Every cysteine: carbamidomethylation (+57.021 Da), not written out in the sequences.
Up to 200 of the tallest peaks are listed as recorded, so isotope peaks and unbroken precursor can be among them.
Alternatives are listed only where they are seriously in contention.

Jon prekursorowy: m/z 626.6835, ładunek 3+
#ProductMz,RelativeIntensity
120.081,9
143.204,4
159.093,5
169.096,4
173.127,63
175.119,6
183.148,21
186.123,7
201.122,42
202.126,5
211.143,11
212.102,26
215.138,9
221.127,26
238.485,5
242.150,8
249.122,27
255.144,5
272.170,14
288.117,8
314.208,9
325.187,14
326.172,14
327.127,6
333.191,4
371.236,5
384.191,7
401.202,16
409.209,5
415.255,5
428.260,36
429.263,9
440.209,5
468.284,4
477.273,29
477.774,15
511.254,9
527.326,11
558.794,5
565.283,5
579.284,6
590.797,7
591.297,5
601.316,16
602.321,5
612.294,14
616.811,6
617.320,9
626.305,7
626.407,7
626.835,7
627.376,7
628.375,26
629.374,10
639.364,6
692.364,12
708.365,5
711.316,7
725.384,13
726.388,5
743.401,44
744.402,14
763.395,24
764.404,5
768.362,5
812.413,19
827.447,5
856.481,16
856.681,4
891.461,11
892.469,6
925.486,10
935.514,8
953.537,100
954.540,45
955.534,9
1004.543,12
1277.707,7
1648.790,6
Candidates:
1) TVITADPNLPIDTVGVPR, 99%
Modified residues: none | Chemical formula: C83H140N22O27 | Theoretical neutral mass: 1877.0258 Da | Error: +1.5 ppm | Intensity explained: 71% | Backbone bonds with an ion: 14 of 17 | From protein: DNA-directed RNA polymerase II subunit RPB1 (ama-1, P16356) | Position in protein: 359-376 | Order taken from the database: T1-V2, A5-D6, P7-N8
What each peak is:
175.119 → y1
272.170 → y2
371.236 → y3
186.123 → y3²⁺
428.260 → y4
527.326 → y5
628.375 → y6
743.401 → y7
856.481 → y8
953.537 → y9
477.273 → y9²⁺
1277.707 → y12
639.364 → y12²⁺
201.122 → b2
314.208 → b3
415.255 → b4
601.316 → b6
812.413 → b8
925.486 → b9
255.144 → y2-NH3
725.384 → y7-H2O
468.284 → b5-H2O
1004.543 → b10-H2O
173.127 → a2
183.148 → internal-LP-CO
211.143 → internal-LP
212.102 → internal-PN
215.138 → internal-IT
288.117 → internal-TAD
325.187 → internal-PNL
326.172 → internal-PID
327.127 → internal-DPN
401.202 → internal-ITAD
440.209 → internal-DPNL
202.126 → b2 M+1
429.263 → y4 M+1
477.774 → y9²⁺ M+1
602.321 → b6 M+1
629.374 → y6 M+1
726.388 → y7-H2O M+1
744.402 → y7 M+1
954.540 → y9 M+1

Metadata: The analysed material came from Caenorhabditis elegans. Digestion protease: trypsin. Instrument: Orbitrap Exploris 480 (fragmentation by HCD).